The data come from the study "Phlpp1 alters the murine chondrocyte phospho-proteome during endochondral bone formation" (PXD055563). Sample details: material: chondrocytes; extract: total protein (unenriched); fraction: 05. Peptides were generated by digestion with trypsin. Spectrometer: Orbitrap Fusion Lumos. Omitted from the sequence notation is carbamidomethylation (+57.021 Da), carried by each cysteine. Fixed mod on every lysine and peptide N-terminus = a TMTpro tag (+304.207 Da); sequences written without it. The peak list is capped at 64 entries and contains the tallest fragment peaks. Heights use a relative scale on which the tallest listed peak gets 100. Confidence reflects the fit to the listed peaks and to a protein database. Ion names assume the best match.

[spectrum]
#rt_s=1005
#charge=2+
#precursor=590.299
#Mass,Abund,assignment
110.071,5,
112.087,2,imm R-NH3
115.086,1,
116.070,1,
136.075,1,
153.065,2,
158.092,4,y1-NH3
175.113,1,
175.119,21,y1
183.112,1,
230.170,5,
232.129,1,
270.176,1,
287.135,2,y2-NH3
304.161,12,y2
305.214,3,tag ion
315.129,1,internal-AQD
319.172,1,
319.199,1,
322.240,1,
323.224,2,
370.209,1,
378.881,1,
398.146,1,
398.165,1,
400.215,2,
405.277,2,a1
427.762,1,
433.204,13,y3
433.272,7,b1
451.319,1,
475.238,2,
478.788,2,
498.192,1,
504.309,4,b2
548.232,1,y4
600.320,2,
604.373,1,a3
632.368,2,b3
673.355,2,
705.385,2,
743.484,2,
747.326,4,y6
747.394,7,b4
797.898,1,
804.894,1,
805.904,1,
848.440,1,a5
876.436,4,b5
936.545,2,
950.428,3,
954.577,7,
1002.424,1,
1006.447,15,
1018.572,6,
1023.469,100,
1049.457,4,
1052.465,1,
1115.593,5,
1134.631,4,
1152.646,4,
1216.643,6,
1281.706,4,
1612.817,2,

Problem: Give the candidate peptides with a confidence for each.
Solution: QAQDEER (almost certain, 99%)

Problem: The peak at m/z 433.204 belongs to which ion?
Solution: The peak at m/z 433.204 belongs to y3, i.e. the last 3 residues (EER), charge 1+.

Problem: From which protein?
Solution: Arf-GAP with SH3 domain, ANK repeat and PH domain-containing protein 2 (Asap2, Q7SIG6), residues 257 to 263.